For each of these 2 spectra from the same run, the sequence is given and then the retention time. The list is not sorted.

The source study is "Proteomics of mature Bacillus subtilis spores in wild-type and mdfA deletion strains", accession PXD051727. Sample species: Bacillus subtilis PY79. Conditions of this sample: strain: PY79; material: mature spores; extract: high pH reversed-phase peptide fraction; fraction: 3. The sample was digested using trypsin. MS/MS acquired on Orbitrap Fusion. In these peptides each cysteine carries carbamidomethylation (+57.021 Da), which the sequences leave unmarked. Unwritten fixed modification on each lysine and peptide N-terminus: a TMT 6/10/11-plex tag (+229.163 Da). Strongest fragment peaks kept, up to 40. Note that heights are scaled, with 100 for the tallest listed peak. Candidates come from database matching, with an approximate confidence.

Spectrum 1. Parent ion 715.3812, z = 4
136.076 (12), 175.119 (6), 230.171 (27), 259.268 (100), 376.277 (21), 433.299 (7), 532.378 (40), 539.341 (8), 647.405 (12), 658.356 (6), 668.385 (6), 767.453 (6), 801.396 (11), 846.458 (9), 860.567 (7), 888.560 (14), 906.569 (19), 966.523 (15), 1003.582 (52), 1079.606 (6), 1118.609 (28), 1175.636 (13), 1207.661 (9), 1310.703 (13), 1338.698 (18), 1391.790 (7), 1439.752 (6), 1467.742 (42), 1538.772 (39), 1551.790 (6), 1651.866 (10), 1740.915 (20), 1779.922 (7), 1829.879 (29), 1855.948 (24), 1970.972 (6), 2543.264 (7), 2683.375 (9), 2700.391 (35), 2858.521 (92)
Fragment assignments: immonium Y 136.076, y1 175.119, whole tag 230.171, y2 532.378, y3 647.405, a4 860.567, b4 888.560, y6 966.523, b5 1003.582, y7 1079.606, b6 1118.609, b7 1175.636, y8 1207.661, a8 1310.703, b8 1338.698, y10 1391.790, a9 1439.752, b9 1467.742, b10 1538.772, b11 1651.866, y13 1740.915, b12 1779.922, y14 1855.948, y15 1970.972, parent 2858.521
First choice: KTAEN[+0.9840]DGYEAIQLGFDDKR [almost certain]
Elution time: 71.2 minutes

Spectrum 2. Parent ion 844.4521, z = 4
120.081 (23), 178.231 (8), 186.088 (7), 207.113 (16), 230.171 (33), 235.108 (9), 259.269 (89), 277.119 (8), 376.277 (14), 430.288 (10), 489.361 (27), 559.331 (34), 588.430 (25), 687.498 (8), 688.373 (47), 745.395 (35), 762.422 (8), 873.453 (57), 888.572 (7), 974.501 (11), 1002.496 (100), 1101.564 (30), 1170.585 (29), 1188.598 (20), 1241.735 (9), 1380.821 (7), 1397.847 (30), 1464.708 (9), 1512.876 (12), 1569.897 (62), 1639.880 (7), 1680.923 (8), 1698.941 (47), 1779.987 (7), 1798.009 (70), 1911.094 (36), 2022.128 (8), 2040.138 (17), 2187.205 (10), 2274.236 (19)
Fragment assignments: immonium F 120.081, GQ internal 186.088, SF-CO internal 207.113, whole tag 230.171, SF internal 235.108, FE internal 277.119, b2 430.288, y2 489.361, b3 559.331, y3 588.430, y4 687.498, b4 688.373, b5 745.395, b6 873.453, y6 888.572, a7 974.501, b7 1002.496, b8 1101.564, b9-H2O 1170.585, b9 1188.598, y10 1241.735, y11-NH3 1380.821, y11 1397.847, b11 1464.708, y12 1512.876, y13 1569.897, y14-H2O 1680.923, y14 1698.941, y15-H2O 1779.987, y15 1798.009, y16 1911.094, y17-H2O 2022.128, y17 2040.138, y18 2187.205, y19 2274.236
First choice: SLEEGQEVSFEIVEGN[+0.9840]RGPQASNVVKL [highly likely]
Elution time: 90.0 minutes